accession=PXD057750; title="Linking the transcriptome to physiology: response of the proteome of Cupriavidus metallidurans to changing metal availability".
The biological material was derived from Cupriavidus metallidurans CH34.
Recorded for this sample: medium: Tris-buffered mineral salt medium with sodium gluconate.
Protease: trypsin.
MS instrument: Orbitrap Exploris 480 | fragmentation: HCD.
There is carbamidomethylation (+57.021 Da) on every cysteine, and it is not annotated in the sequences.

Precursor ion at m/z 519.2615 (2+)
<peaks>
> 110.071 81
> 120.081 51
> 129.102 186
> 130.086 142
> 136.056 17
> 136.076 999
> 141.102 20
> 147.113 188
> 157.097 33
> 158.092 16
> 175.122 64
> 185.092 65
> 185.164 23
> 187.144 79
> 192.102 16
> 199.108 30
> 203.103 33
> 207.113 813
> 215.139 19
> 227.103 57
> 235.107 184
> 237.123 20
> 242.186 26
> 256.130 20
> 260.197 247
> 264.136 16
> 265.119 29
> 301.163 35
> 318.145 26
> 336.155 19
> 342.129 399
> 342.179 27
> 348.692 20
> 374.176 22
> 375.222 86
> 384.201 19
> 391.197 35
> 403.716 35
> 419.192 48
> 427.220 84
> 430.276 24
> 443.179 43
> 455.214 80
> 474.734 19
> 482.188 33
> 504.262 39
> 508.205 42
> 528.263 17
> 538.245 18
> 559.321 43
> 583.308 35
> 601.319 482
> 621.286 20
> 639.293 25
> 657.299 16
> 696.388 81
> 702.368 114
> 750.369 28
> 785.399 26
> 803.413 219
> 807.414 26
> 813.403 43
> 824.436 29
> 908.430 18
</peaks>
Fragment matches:
- y1+ +K, 147.113
- y2+ +I, 260.197
- y3+ +D, 375.222
- y4+ +E, 504.262
- y5+ +P, 601.319
- y5++, 301.163
- y6+ +T, 702.368
- y7+ +T, 803.413
- b2+ +AY, 235.107
- b3+ +T, 336.155
- y1-H2O+, 129.102
- y1-NH3+, 130.086
- y2-H2O+, 242.186
- y5-H2O+, 583.308
- y7-H2O+, 785.399
- y8-H2O++, 474.734
- b3-H2O+, 318.145
- b4-H2O+, 419.192
- a2+, 207.113
- internal TT-H2O, 185.092
- internal TP, 199.108
- internal TT, 203.103
- internal PE, 227.103
- internal YT-CO, 237.123
- internal YT, 265.119
- internal PED, 342.129
- internal TPED, 443.179
- internal PEDI, 455.214
- imm. Y, 136.076
Best match: AYTTPEDIK
Confidence: 0.99
Runners-up: n/a
Modified residues: none; Elemental formula: C46H72N10O17; Calculated monoisotopic mass: 1036.5077 Da; Explained intensity: 80%; Bonds covered: 7 of 8; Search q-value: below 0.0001; Source protein: Activator of Hsp90 ATPase homologue 1/2-like C-terminal domain-containing protein (Rmet_5065, Q1LD49); Organism: Cupriavidus metallidurans; Order taken from the database: A1-Y2